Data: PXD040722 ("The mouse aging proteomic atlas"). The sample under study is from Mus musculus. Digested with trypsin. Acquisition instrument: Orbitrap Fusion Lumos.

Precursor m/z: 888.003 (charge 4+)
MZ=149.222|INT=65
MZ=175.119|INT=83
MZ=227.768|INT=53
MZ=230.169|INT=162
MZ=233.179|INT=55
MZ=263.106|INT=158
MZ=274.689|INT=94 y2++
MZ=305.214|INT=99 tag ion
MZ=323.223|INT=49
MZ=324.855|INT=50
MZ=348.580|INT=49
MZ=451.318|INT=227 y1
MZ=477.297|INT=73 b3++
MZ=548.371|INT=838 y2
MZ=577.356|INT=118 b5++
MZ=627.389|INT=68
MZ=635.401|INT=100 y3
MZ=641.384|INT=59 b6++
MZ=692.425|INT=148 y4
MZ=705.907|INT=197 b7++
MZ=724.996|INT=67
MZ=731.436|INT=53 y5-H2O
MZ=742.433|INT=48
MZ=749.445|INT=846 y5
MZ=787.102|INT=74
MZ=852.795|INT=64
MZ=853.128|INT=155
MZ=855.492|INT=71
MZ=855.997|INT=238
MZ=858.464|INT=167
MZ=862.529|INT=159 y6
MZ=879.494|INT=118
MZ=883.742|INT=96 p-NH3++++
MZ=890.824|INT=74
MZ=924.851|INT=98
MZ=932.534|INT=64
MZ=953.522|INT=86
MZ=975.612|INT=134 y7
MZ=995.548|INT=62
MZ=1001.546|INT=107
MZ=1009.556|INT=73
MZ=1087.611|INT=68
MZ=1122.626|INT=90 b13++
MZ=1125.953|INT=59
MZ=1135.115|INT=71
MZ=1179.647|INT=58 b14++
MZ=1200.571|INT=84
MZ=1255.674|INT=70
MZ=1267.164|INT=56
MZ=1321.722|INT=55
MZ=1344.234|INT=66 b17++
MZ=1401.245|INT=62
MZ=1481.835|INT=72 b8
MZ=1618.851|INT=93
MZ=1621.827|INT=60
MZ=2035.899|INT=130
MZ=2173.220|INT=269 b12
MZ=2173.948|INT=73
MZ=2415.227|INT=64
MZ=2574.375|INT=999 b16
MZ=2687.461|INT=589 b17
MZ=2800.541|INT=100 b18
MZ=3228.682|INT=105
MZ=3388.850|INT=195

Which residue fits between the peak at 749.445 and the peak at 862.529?
The gap comes to 113.084. The residue that fits is leucine or isoleucine (L/I), residue mass 113.084.

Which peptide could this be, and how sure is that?
1. [+304.2071]-SK[+304.2071]ESLQEAGK[+304.2071]SDANTDLIGGSPK[+304.2071]	very high

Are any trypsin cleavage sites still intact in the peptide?
The number of missed sites is 2: after K2 and K10.

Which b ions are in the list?
b3, b5, b6, b7, b8, b12, b13, b14, b16, b17 and b18.

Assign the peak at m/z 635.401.
The peak at m/z 635.401 is the ion y3, which here means the last 3 residues (SPK), charge 1+.

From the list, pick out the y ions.
y1, y2, y3, y4, y5, y6 and y7.